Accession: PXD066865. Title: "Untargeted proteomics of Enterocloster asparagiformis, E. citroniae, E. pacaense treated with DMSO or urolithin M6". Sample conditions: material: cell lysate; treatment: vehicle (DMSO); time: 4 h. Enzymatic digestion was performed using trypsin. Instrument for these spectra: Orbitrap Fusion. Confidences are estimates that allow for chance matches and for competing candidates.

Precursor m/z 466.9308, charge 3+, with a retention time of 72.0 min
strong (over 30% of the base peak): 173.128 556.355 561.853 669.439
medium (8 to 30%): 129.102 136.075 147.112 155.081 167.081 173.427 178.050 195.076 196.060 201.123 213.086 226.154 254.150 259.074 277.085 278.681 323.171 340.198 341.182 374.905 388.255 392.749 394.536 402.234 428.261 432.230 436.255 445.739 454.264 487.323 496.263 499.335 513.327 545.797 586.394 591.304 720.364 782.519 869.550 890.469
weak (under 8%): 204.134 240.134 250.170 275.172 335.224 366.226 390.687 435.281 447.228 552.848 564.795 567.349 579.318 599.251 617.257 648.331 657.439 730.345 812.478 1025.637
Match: EM[Oxidation]PGVSILGPVRK [almost certain, 99%]
Mods: oxidation on M2; Calculated monoisotopic mass: 1397.7701 Da; Cleavages seen: 8 of 12; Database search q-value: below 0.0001; From protein: Phosphate propanoyltransferase (CLOSTASPAR_02636, C0D055); Location: 55-67; Organism: [Clostridium] asparagiforme; Observed mass: 1397.771 Da; Order not fixed by the main ion series: E1-M2, G4-V5, P10-R12
Peak assignments: y1-H2O 129.10, y1 147.11, PG internal 155.08, SI-CO internal 173.13, SI internal 201.12, b2-CH4SO 213.09, y4²⁺ 250.17, PGV internal 254.15, b2-H2O 259.07, b2 277.09, y5²⁺ 278.68, y6²⁺ 335.22, PGVS internal 341.18, y11³⁺ 374.91, y8²⁺ 435.28, PGVSI internal 454.26, y4 499.34, y10²⁺ 513.33, y11-H2O²⁺ 552.85, y5 556.36, y11²⁺ 561.85, PGVSIL internal 567.35, b6-H2O 599.25, b6 617.26, y6 669.44, b7 730.35, y7 782.52, y8 869.55, y10 1025.64
Likely also present: IKKDDLVVVIAGK/3 at m/z 466.63, with y2 204.13, y3 275.17, y4 388.26, y5 487.32, y6 586.39